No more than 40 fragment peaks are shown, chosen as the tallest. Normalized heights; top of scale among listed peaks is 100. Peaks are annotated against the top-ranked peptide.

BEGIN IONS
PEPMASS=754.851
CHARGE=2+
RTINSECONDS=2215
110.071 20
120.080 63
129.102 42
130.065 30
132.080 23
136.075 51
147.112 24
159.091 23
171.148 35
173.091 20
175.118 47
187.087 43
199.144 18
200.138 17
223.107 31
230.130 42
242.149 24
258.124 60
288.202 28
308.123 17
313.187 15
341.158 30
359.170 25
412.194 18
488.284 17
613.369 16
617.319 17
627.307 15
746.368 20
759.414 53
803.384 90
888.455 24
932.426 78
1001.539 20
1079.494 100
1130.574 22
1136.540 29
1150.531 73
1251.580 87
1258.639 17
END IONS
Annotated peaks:
175.118: y1 +R
288.202: y2 +I
488.284: y4 +AE
617.319: y5 +E
746.368: y6 +E
803.384: y7 +G
932.426: y8 +E
1079.494: y9 +F
1150.531: y10 +A
1251.580: y11 +T
258.124: b2 +AW
359.170: b3 +T
341.158: b3-H2O
412.194: b4-H2O
230.130: a2
173.091: TA internal
120.080: imm. F
159.091: imm. W
First choice: AWTAFEGEEAEIR
Probability: 99%
PTMs: none | Chemical formula: C67H97N17O23 | Share of listed intensity explained: 59% | Backbone bonds with an ion: 10 of 12 | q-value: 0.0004 | Measured neutral mass: 1507.687 Da

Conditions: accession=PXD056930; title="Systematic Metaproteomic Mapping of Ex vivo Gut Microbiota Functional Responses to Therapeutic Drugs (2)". Conditions of this sample: organism: human gut metagenome; material: feces (ex vivo cultured gut microbiota). The proteins were cleaved with trypsin. Precursors were fragmented using HCD; instrument: Orbitrap Exploris 480.